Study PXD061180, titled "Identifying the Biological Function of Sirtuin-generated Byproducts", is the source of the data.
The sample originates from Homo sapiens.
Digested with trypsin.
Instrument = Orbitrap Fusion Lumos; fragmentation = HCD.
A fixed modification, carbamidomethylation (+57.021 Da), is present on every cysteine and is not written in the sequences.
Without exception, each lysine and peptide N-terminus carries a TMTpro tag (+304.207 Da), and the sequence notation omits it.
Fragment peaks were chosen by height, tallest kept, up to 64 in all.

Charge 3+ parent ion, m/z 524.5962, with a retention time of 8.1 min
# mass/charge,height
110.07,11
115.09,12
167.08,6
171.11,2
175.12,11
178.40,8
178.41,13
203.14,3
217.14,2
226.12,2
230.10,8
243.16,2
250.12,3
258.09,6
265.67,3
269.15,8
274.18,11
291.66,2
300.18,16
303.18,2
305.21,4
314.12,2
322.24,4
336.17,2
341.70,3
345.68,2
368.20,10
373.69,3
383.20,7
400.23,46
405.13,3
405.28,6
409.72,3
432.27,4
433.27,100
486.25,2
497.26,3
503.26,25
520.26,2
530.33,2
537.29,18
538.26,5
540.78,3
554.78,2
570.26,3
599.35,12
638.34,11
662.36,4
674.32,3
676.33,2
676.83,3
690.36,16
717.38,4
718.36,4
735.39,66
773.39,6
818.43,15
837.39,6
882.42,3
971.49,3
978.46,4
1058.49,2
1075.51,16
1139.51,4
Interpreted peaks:
y1: 175.12
y2: 303.18
y3: 400.23
y4: 537.29
y4++: 269.15
y5: 638.34
y6: 735.39
y6++: 368.20
y7: 882.42
y9: 1139.51
y9++: 570.26
b1: 433.27
b2: 530.33
b3: 690.36
b4: 837.39
y3-NH3: 383.20
y4-NH3: 520.26
y6-H2O: 717.38
y6-NH3: 718.36
y7-CH4SO: 818.43
y8-CH4SO: 978.46
y9-CH4SO: 1075.51
y9-CH4SO++: 538.26
b4-CH4SO: 773.39
b6-CH4SO: 971.49
a1: 405.28
a3: 662.36
prec-CH4SO+++: 503.26
PQ internal: 226.12
PC-CO internal: 230.10
PC internal: 258.09
PTH internal: 336.17
PCM[Oxidation] internal: 405.13
imm H: 110.07
cleaved tag: 305.21
Best candidate: QPCM[Oxidation]PTHPQR
Confidence: 0.99
Close rivals: -
Mods: oxidation on M4; Theoretical neutral mass: 1570.7669 Da; Error: -0.1 ppm; Intensity explained: 77%; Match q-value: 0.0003; Measured neutral mass: 1570.767 Da; Order taken from the database: none